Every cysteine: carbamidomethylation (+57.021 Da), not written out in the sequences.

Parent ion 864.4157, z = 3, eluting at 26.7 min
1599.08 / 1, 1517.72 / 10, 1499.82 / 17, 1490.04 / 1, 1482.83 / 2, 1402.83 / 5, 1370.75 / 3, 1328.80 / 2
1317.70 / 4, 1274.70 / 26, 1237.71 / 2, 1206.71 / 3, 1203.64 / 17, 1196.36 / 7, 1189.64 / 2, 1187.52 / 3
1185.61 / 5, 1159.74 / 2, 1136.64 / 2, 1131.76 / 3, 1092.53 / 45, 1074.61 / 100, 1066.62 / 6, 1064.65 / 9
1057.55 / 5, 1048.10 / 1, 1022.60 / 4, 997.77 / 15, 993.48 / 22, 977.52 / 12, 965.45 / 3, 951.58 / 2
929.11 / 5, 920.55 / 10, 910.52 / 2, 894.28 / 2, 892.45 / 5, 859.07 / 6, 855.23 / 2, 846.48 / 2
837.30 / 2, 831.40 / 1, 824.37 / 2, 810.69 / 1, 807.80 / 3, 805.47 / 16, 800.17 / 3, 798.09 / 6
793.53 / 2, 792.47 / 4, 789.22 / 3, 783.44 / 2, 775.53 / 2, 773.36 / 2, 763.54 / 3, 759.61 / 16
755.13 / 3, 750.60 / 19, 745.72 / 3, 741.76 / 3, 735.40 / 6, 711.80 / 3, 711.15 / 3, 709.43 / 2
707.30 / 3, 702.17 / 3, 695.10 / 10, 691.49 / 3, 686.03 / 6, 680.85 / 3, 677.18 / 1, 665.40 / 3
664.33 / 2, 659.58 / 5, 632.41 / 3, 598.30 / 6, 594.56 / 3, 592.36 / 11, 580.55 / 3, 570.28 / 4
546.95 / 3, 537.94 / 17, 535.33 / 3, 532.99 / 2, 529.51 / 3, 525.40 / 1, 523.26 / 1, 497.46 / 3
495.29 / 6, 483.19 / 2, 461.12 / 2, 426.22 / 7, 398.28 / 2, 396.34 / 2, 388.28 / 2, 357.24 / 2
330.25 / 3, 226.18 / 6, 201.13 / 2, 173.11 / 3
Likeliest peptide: TVEMHHEEVPKAEPGDNVGFNVR
ID confidence: almost certain, 99%
Not ruled out: nothing close
Chemical formula: C111H171N33O37S
Assignments: {"a2": 173.11, "b2": 201.13, "b3": 330.25, "y3": 388.28, "b8²⁺": 497.46, "y4": 535.33, "y10²⁺ or b9-H2O²⁺": 537.94, "b9²⁺": 546.95, "a5": 570.28, "y5": 592.36, "b5": 598.30, "y6": 691.49, "b12²⁺": 695.10, "b6": 735.40, "y14²⁺ or b13-H2O²⁺": 750.60, "b13²⁺": 759.61, "y15²⁺": 800.17, "y7": 805.47, "b7-H2O": 846.48, "y8": 920.55, "y17²⁺": 929.11, "a8": 965.45, "y9": 977.52, "b8": 993.48, "y18²⁺": 997.77, "y10": 1074.61, "b9": 1092.53, "y20²⁺": 1131.76, "b21²⁺": 1159.74, "y11-H2O": 1185.61, "b10": 1189.64, "y21²⁺": 1196.36, "y11": 1203.64, "y12": 1274.70, "b11": 1317.70, "b12-H2O": 1370.75, "y13": 1402.83, "y14-NH3": 1482.83, "y14": 1499.82, "b13": 1517.72}

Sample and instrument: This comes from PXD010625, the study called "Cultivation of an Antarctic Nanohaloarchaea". The proteins were cleaved with trypsin. Instrument: Orbitrap Fusion Lumos. Expect fragment mass errors of up to 0.5 m/z.